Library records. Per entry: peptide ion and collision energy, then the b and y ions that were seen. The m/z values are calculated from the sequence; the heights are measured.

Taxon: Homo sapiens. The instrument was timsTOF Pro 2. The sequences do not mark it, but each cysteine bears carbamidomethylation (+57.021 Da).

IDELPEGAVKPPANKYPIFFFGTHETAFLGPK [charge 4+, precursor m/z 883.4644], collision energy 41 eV
  358.161,"100" <b(3)>
  471.245,"29" <b(4)>
  568.298,"15" <b(5)>
  579.301,"25" <y(11)(2+)>
  652.835,"24" <y(12)(2+)>
  697.340,"20" <b(6)>
  825.399,"34" <b(8)>
  904.972,"21" <y(16)(2+)>
  924.467,"34" <b(9)>
  986.504,"25" <y(17)(2+)>
  999.526,"12" <y(9)>
  1100.573,"24" <y(10)>
  1240.144,"33" <y(22)(2+)>
  1304.663,"22" <y(12)>

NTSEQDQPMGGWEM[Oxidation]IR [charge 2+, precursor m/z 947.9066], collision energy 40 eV
  288.203,"65" <y(2)>
  432.173,"83" <b(4)>
  435.238,"80" <y(3)>
  560.231,"36" <b(5)>
  564.281,"37" <y(4)>
  675.258,"63" <b(6)>
  803.317,"100" <b(7)>
  807.382,"50" <y(6)>
  864.403,"99" <y(7)>
  1031.410,"91" <b(9)>
  1092.496,"55" <y(9)>
  1145.453,"25" <b(11)>
  1220.555,"30" <y(10)>
  1331.532,"42" <b(12)>
  1592.683,"42" <y(13)>

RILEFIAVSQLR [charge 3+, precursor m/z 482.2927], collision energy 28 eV
  416.262,"36" <y(3)>
  503.294,"88" <y(4)>
  512.319,"77" <b(4)>
  602.362,"100" <y(5)>
  659.388,"31" <b(5)>
  673.399,"64" <y(6)>
  772.472,"34" <b(6)>
  786.483,"7" <y(7)>

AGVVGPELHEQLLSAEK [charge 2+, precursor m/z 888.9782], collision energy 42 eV
  327.203,"90" <b(4)>
  347.193,"57" <y(3)>
  384.224,"100" <b(5)>
  434.225,"43" <y(4)>
  547.309,"48" <y(5)>
  610.320,"45" <b(7)>
  660.393,"53" <y(6)>
  723.404,"67" <b(8)>
  788.451,"44" <y(7)>
  860.462,"53" <b(9)>
  917.494,"54" <y(8)>
  989.505,"63" <b(10)>
  1054.553,"68" <y(9)>
  1230.648,"37" <b(12)>
  1343.732,"41" <b(13)>
  1393.732,"29" <y(12)>
  1430.764,"39" <b(14)>
  1450.754,"31" <y(13)>
  1501.801,"67" <b(15)>
  1630.844,"33" <b(16)>

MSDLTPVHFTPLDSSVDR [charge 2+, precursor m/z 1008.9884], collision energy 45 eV
  548.238,"90" <b(5)>
  881.419,"100" <b(8)>
  888.442,"67" <y(8)>
  989.490,"50" <y(9)>
  1028.487,"41" <b(9)>

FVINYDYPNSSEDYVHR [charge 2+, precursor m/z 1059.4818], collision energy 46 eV
  247.144,"100" <b(2)>
  312.178,"64" <y(2)>
  360.228,"78" <b(3)>
  474.271,"54" <b(4)>
  574.310,"92" <y(4)>
  689.337,"50" <y(5)>
  752.361,"93" <b(6)>
  905.411,"36" <y(7)>
  915.425,"43" <b(7)>
  992.443,"47" <y(8)>
  1012.477,"37" <b(8)>
  1106.486,"52" <y(9)>
  1126.520,"81" <b(9)>
  1203.539,"83" <y(10)>
  1481.629,"50" <y(12)>

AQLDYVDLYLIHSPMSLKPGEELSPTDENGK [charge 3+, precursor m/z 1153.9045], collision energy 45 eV
  591.277,"18" <b(5)>
  690.346,"39" <b(6)>
  750.862,"100" <y(14)(2+)>
  760.347,"64" <y(7)>
  918.457,"49" <b(8)>
  1008.483,"78" <y(19)(2+)>
  1044.545,"81" <b(18)(2+)>
  1190.097,"63" <y(22)(2+)>
  1194.604,"91" <b(10)>
  1250.625,"34" <b(22)(2+)>
  1271.628,"38" <y(23)(2+)>
  1385.684,"51" <y(25)(2+)>
  1435.218,"49" <y(26)(2+)>
  1444.747,"21" <b(12)>
  1500.718,"33" <y(14)>

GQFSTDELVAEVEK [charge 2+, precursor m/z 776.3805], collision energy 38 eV
  375.224,"40" <y(3)>
  420.188,"53" <b(4)>
  504.266,"27" <y(4)>
  521.235,"18" <b(5)>
  575.304,"64" <y(5)>
  636.262,"28" <b(6)>
  674.372,"100" <y(6)>
  765.305,"22" <b(7)>
  787.456,"45" <y(7)>
  878.389,"20" <b(8)>
  916.499,"32" <y(8)>
  977.457,"53" <b(9)>
  1031.526,"3" <y(9)>
  1132.573,"38" <y(10)>
  1219.605,"32" <y(11)>
  1366.674,"18" <y(12)>

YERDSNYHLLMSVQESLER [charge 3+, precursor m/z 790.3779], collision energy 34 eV
  504.278,"37" <y(4)>
  533.223,"58" <b(8)(2+)>
  589.765,"76" <b(9)(2+)>
  633.320,"50" <y(5)>
  646.307,"37" <b(10)(2+)>
  711.827,"32" <b(11)(2+)>
  755.343,"58" <b(12)(2+)>
  761.379,"61" <y(6)>
  804.877,"100" <b(13)(2+)>
  860.447,"55" <y(7)>
  928.380,"11" <b(7)>
  933.428,"44" <b(15)(2+)>
  947.479,"38" <y(8)>
  976.944,"55" <b(16)(2+)>
  1065.438,"60" <b(8)>
  1078.520,"27" <y(9)>
  1191.604,"23" <y(10)>
  1304.688,"30" <y(11)>

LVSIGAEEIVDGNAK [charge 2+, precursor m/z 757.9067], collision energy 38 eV
  213.160,"13" <b(2)>
  300.192,"33" <b(3)>
  389.214,"23" <y(4)>
  413.276,"18" <b(4)>
  470.297,"23" <b(5)>
  504.241,"24" <y(5)>
  541.334,"16" <b(6)>
  603.310,"58" <y(6)>
  670.377,"16" <b(7)>
  716.394,"39" <y(7)>
  799.420,"20" <b(8)>
  845.436,"65" <y(8)>
  912.504,"8" <b(9)>
  974.479,"62" <y(9)>
  1011.572,"1" <b(10)>
  1045.516,"62" <y(10)>
  1102.537,"100" <y(11)>
  1126.599,"11" <b(11)>
  1183.620,"2" <b(12)>
  1215.622,"16" <y(12)>
  1297.663,"11" <b(13)>
  1302.654,"42" <y(13)>
  1401.722,"5" <y(14)>

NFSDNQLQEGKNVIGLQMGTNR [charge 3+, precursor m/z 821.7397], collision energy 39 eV
  390.210,"23" <y(3)>
  447.231,"56" <y(4)>
  495.263,"96" <y(9)(2+)>
  578.221,"56" <b(5)>
  578.271,"47" <y(5)>
  631.294,"33" <b(11)(2+)>
  688.315,"32" <b(12)(2+)>
  694.377,"55" <y(13)(2+)>
  706.279,"41" <b(6)>
  706.330,"44" <y(6)>
  737.850,"95" <b(13)(2+)>
  758.899,"43" <y(14)(2+)>
  794.392,"29" <b(14)(2+)>
  819.363,"32" <b(7)>
  819.414,"15" <y(7)>
  822.902,"35" <b(15)(2+)>
  822.928,"29" <y(15)(2+)>
  876.436,"100" <y(8)>
  879.444,"38" <b(16)(2+)>
  879.470,"38" <y(16)(2+)>
  943.474,"36" <b(17)(2+)>
  943.499,"33" <y(17)(2+)>
  947.422,"31" <b(8)>
  989.520,"56" <y(9)>
  1000.521,"32" <y(18)(2+)>
  1008.994,"53" <b(18)(2+)>
  1058.034,"56" <y(19)(2+)>
  1076.464,"23" <b(9)>
  1088.588,"16" <y(10)>
  1101.550,"63" <y(20)(2+)>
  1133.486,"24" <b(10)>
  1175.084,"33" <y(21)(2+)>
  1202.631,"26" <y(11)>
  1261.581,"24" <b(11)>
  1474.692,"36" <b(13)>
  1644.798,"8" <b(15)>